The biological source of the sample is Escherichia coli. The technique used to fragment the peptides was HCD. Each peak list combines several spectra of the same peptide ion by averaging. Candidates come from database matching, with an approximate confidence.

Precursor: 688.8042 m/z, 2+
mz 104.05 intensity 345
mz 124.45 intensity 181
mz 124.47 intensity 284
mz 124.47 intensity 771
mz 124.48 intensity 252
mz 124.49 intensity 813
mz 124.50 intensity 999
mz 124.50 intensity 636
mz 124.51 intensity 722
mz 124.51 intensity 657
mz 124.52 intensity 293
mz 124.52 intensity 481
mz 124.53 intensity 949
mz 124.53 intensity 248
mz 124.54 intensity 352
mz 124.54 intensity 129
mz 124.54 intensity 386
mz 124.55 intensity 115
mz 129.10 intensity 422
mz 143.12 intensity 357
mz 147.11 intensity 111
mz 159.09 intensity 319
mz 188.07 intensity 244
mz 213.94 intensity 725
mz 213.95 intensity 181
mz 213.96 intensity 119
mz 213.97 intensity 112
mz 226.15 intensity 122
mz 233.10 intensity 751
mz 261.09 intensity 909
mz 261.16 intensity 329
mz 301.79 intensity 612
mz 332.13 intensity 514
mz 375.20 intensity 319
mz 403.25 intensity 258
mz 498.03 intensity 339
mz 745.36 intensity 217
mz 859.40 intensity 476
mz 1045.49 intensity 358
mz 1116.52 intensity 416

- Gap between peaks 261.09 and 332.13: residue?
  gap=71.04; residue=alanine (A); residue mass=71.04

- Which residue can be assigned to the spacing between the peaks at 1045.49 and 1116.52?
  The distance between the peaks is 71.03, which fits the residue mass of alanine (A), 71.04.

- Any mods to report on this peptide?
  No, none to report.

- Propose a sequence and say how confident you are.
  MEAWNNQQGGNK
Assignment confidence: 99%

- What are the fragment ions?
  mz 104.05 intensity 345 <imm(M)>
mz 124.45 intensity 181 <unassigned>
mz 124.47 intensity 284 <unassigned>
mz 124.47 intensity 771 <unassigned>
mz 124.48 intensity 252 <unassigned>
mz 124.49 intensity 813 <unassigned>
mz 124.50 intensity 999 <unassigned>
mz 124.50 intensity 636 <unassigned>
mz 124.51 intensity 722 <unassigned>
mz 124.51 intensity 657 <unassigned>
mz 124.52 intensity 293 <unassigned>
mz 124.52 intensity 481 <unassigned>
mz 124.53 intensity 949 <unassigned>
mz 124.53 intensity 248 <unassigned>
mz 124.54 intensity 352 <unassigned>
mz 124.54 intensity 129 <unassigned>
mz 124.54 intensity 386 <unassigned>
mz 124.55 intensity 115 <unassigned>
mz 129.10 intensity 422 <y1-H2O>
mz 143.12 intensity 357 <unassigned>
mz 147.11 intensity 111 <y1>
mz 159.09 intensity 319 <imm(W)>
mz 188.07 intensity 244 <unassigned>
mz 213.94 intensity 725 <unassigned>
mz 213.95 intensity 181 <unassigned>
mz 213.96 intensity 119 <unassigned>
mz 213.97 intensity 112 <unassigned>
mz 226.15 intensity 122 <unassigned>
mz 233.10 intensity 751 <a2>
mz 261.09 intensity 909 <b2>
mz 261.16 intensity 329 <y2>
mz 301.79 intensity 612 <unassigned>
mz 332.13 intensity 514 <b3>
mz 375.20 intensity 319 <y4>
mz 403.25 intensity 258 <unassigned>
mz 498.03 intensity 339 <unassigned>
mz 745.36 intensity 217 <y7>
mz 859.40 intensity 476 <y8>
mz 1045.49 intensity 358 <y9>
mz 1116.52 intensity 416 <y10>

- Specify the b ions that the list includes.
  b2 and b3.

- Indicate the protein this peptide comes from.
  Probable bifunctional chitinase/lysozyme (chiA, P13656), residues 25 to 36.

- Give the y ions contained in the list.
  y1, y2, y4, y7, y8, y9 and y10.